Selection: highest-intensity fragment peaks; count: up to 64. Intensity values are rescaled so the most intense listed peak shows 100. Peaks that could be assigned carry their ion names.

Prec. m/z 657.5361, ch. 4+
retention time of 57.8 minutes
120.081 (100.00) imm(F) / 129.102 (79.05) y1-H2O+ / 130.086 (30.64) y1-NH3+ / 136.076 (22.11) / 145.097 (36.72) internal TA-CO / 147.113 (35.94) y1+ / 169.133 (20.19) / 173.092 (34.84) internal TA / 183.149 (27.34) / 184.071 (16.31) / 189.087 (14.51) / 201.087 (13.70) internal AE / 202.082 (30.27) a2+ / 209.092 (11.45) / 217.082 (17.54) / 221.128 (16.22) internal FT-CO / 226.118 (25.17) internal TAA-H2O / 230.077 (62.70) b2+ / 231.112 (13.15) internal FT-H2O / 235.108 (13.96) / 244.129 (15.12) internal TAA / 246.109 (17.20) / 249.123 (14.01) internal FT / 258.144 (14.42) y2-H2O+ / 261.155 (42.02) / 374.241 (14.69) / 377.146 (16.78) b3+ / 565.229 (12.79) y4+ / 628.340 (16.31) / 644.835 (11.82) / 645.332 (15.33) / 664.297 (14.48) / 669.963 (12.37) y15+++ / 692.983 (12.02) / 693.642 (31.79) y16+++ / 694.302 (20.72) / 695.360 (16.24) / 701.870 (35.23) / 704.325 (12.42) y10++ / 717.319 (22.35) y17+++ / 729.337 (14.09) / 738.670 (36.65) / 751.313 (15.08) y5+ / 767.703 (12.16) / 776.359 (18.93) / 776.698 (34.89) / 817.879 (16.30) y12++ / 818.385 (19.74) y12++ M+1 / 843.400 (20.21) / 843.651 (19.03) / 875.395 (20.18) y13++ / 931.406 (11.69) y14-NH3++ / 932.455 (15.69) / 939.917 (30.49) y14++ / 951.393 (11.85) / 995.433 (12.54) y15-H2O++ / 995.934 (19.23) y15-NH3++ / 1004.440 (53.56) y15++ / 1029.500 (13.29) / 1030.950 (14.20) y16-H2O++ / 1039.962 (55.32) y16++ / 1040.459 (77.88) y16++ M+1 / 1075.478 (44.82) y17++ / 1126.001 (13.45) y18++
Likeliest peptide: NDFTAAEEDQVRKENEWC(cam)EEK
Conf.: near certain
Modified residues: carbamidomethylation on C18
Molecular formula: C109H163N31O43S
Calculated mass: 2626.1242 Da
Error: -3.4 ppm
From protein: S-phase kinase-associated protein 1 (LOC113508299, A0A7E5X1J7)
Location: 142-162
Taxon: Trichoplusia ni
Observed mass: 2626.115 Da
Order not fixed by the main ion series: N1-D2, Q10-V11, R12-E16, C18-E20

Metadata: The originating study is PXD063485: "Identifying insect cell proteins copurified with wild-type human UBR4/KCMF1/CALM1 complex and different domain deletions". The sample comes from Trichoplusia ni. Recorded for this sample: strain: High Five cells; material: purified recombinant human UBR4/KCMF1/CALM1 complex with copurified insect proteins; extract: HisTrap affinity and size-exclusion purification. Peptides were produced with trypsin as the protease. Fragmentation by HCD; spectra measured on Orbitrap Exploris 480.